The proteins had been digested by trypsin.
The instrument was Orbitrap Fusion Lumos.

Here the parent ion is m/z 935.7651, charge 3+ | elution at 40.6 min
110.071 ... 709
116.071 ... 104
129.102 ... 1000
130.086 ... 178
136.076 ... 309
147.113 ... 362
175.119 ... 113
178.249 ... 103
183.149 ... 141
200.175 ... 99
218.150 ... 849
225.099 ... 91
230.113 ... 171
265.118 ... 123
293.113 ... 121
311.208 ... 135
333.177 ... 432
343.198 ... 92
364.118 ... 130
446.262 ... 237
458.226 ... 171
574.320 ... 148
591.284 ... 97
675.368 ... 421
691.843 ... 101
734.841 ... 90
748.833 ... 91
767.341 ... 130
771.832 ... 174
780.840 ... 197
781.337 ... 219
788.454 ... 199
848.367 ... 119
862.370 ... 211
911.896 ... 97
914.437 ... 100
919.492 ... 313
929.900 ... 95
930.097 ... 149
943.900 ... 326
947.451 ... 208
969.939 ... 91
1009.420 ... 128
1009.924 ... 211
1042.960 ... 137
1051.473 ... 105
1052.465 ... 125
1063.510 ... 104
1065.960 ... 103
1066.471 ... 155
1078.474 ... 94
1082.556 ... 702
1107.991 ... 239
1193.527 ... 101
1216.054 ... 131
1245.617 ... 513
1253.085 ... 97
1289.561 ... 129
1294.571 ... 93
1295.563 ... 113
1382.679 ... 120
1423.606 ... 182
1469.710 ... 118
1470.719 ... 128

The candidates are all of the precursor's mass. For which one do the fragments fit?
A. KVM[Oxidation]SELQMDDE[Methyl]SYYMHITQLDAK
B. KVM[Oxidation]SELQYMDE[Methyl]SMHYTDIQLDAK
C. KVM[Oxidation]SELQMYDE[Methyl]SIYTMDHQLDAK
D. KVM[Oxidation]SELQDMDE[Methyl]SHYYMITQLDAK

D

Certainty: very likely, 85%
Annotation: 110.07 imm H | 129.10 y1-18 | 130.09 y1-17 | 136.08 imm Y | 147.11 y1 | 200.18 a2 | 218.15 y2 | 225.10 internal-SH | 230.11 internal-TQ | 311.21 b3-64 | 333.18 y3 | 343.20 internal-ITQ | 364.12 internal-M[Oxidation]SE | 446.26 y4 | 458.23 internal-SELQ | 574.32 y5 | 591.28 b5 | 675.37 y6 | 691.84 y11^2 | 771.83 b13-18^2 | 780.84 b13^2 | 781.34 b13^2 iso1 | 788.45 y7 | 862.37 b14^2 | 914.44 prec-64^3 | 919.49 y8 | 930.10 prec-17^3 | 943.90 b15^2 | 947.45 b8 | 1009.42 b16^2 | 1009.92 b16^2 iso1 | 1042.96 y17-17^2 | 1051.47 y17^2 | 1065.96 b17^2 | 1066.47 b17^2 iso1 | 1082.56 y9 | 1193.53 b10 | 1216.05 y20^2 | 1245.62 y10 | 1289.56 y21^2 | 1294.57 b21^2 | 1382.68 y11 | 1423.61 b12 | 1469.71 y12 | 1470.72 y12 iso1